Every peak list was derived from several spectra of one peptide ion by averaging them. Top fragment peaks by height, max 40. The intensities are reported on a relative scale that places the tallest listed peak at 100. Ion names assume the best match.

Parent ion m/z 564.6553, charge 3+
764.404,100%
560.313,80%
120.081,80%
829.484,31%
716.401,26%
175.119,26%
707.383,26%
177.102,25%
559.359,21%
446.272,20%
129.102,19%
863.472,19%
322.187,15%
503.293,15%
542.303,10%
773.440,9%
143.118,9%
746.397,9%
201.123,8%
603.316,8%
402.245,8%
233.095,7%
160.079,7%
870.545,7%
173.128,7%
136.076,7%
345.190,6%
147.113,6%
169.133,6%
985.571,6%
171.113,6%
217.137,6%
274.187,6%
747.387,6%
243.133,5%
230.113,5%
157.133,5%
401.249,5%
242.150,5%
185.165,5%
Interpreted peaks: 175.119 is y1, 274.187 is y2, 402.245 is y3, 503.293 is y4, 560.313 is y5, 707.383 is y6, 764.404 is y7, 863.472 is y8, 233.095 is b2, 603.316 is b5, 716.401 is b6, 829.484 is b7, 985.571 is b9, 542.303 is y5-18, 345.190 is y6-18^2, 746.397 is y7-18, 230.113 is internal TQ, 243.133 is internal EL, 120.081 is immonium F
ID: MTLKELLVGFGTQVR
Estimated confidence: firm
Explained intensity: 70% | Protein match: NADH-quinone oxidoreductase subunit I (nuoI, P0AFD6) | Position in protein: 1-15

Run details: Organism(s): Escherichia coli. Fragmentation was done with HCD.